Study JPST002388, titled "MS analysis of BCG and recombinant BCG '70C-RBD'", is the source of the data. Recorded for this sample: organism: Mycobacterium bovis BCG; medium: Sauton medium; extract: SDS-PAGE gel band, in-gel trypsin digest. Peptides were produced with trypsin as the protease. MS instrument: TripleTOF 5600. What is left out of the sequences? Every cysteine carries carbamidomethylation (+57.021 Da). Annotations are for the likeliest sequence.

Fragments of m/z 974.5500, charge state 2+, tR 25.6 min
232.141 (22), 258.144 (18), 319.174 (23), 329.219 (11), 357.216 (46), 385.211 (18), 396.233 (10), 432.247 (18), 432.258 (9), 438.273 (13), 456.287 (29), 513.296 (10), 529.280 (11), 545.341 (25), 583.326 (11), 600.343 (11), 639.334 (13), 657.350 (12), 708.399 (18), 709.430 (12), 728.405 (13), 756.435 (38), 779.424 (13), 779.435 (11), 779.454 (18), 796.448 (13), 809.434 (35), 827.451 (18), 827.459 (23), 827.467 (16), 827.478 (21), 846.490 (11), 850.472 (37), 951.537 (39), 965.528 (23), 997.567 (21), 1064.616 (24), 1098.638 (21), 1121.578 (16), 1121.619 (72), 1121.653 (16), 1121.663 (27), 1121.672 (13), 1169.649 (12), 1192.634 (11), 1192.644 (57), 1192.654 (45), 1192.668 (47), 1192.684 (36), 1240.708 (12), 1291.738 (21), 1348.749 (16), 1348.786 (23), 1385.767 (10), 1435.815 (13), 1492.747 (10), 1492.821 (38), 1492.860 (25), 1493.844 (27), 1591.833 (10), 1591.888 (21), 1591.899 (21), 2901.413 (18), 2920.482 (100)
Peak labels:
232.14 y_2 +GR
319.17 y_3 +S
432.26 y_4 +L
545.34 y_5 +I
708.40 y_6 +Y
779.44 y_7 +A
850.47 y_8 +A
951.54 y_9 +T
1064.62 y_10 +L
1121.62 y_11 +G
1192.67 y_12 +A
1291.74 y_13 +V
1348.75 y_14 +G
1435.82 y_15 +S
1492.82 y_16 +G
1591.89 y_17 +V
796.45 y_17^2
258.14 b_3 +SVA
357.22 b_4 +V
456.29 b_5 +V
513.30 b_6 +G
600.34 b_7 +S
657.35 b_8 +G
756.44 b_9 +V
827.46 b_10 +A
997.57 b_12 +GL
1169.65 b_14 +TA
1240.71 b_15 +A
438.27 b_5-18
639.33 b_8-18
1385.77 b_16-18
329.22 a_4
965.53 parent-18^2
Assignment: SVAVVGSGVAGLTAAYILSGR
Match probability: 0.99
Also possible: none close
Modifications: none | Formula: C86H146N24O27 | Error: +3.3 ppm | Bond coverage: 17 of 20 | Residues the ladder does not order: S1-A3, G20-R21